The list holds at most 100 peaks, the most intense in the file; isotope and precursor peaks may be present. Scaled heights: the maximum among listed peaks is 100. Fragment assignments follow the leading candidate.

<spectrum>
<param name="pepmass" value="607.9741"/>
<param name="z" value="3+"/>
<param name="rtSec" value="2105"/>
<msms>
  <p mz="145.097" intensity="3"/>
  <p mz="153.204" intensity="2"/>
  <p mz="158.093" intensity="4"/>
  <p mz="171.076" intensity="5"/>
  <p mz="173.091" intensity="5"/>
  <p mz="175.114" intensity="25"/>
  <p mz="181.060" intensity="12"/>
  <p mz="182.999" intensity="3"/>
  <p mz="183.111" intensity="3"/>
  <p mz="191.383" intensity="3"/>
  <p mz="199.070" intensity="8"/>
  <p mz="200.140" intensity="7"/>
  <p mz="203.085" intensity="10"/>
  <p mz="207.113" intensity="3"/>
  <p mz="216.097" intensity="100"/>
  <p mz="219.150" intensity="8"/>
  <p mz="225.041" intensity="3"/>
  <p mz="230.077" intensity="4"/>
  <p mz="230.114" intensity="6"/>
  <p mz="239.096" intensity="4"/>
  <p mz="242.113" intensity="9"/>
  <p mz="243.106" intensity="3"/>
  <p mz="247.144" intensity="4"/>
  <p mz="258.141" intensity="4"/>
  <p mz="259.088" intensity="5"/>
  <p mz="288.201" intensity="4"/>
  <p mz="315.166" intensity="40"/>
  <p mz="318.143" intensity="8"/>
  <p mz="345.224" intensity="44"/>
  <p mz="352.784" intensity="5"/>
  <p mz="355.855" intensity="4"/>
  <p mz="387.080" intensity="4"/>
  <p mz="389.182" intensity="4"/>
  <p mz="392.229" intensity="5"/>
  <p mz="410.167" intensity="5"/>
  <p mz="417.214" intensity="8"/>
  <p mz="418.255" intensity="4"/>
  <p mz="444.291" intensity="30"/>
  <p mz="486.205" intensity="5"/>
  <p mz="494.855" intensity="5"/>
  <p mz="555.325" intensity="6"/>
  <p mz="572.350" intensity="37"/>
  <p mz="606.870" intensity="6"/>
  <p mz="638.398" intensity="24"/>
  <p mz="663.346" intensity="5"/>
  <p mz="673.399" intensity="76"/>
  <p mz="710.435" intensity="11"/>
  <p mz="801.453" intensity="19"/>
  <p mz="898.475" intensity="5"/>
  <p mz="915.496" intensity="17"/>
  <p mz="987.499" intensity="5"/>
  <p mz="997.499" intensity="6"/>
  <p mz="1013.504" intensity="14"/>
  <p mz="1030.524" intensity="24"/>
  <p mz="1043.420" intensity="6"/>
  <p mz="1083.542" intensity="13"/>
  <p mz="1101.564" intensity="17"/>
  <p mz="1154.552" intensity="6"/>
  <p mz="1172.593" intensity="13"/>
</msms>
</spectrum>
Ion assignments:
m/z 288.201: y2 +IR
m/z 345.224: y3 +G
m/z 444.291: y4 +V
m/z 572.350: y5 +Q
m/z 673.399: y6 +T
m/z 801.453: y7 +Q
m/z 915.496: y8 +N
m/z 1030.524: y9 +D
m/z 1101.564: y10 +A
m/z 1172.593: y11 +A
m/z 216.097: b2 +SQ
m/z 315.166: b3 +V
m/z 158.093: y1-NH3
m/z 555.325: y5-NH3
m/z 392.229: y7-H2O 2+
m/z 898.475: y8-NH3
m/z 1013.504: y9-NH3
m/z 1083.542: y10-H2O
m/z 199.070: b2-NH3
m/z 145.097: internal TA-CO
m/z 173.091: internal TA
m/z 219.150: internal VF-CO
m/z 230.077: internal DN
m/z 230.114: internal QT
m/z 243.106: internal NQ
m/z 247.144: internal VF
ID: SQVFSTAADNQTQVGIR [firm, 99%]
Precursor error: -0.7 ppm
Matched intensity: 70%
Backbone bonds with an ion: 12 of 16
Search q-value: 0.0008
Precursor neutral mass: 1820.900 Da

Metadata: Material from Arabidopsis thaliana was analysed. GSrhino tag affinity purification on IgG magnetic beads from total protein extracts (some with DSP cross-linking or digitonin, or TAP), on-bead or in-solution Trypsin/Lys-C digestion, label-free LC-MS/MS on LTQ Orbitrap Velos or Q Exactive. Proteins were proteolysed with trypsin.